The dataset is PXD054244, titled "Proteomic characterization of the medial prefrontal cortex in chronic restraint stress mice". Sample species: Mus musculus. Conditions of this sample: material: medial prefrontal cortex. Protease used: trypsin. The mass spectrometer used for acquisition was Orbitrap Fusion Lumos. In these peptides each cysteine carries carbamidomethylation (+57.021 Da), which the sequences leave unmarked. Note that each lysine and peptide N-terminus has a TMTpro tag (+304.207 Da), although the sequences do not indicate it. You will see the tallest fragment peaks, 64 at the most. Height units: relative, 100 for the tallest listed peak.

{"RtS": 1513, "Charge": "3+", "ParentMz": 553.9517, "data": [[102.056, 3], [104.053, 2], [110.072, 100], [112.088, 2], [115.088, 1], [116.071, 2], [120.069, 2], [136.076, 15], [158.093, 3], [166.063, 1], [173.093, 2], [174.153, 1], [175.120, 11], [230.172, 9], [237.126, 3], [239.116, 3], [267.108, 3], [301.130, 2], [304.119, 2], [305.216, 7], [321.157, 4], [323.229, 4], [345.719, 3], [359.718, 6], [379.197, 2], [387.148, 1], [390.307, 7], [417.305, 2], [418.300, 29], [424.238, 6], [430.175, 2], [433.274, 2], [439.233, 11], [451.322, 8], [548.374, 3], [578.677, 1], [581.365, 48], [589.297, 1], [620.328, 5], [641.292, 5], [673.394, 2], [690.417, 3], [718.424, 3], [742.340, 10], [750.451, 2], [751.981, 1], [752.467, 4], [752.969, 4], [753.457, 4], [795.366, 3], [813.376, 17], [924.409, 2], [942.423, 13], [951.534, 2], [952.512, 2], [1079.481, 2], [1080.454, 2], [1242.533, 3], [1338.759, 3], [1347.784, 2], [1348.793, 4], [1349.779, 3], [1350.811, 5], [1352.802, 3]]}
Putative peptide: LYHEATSDTYR
Match confidence: high
Formula: C67[13C]7H111N17[15N]2O24; Theoretical neutral mass: 1658.8225 Da; Explained intensity: 76%; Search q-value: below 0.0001
Fragment matches:
  110.072 imm(H)
  581.365 b(2)
  418.300 b(1)
  813.376 y(7)
  136.076 imm(Y)
  942.423 y(8)
  175.120 y(1)
  439.233 y(3)
  742.340 y(6)
  305.216 cleaved tag
  390.307 a(1)
  359.718 b(3)^2
  424.238 b(4)^2
  641.292 y(5)
  321.157 y(2)-17
  102.056 imm(E)
  158.093 y(1)-17
  718.424 b(3)
  267.108 HE internal
  1242.533 y(10)
  795.366 y(7)-18
  239.116 HE-28 internal
  301.130 YH internal
  112.088 imm(R-17)
  924.409 y(8)-18
  1079.481 y(9)
  430.175 YHE internal
  173.093 AT internal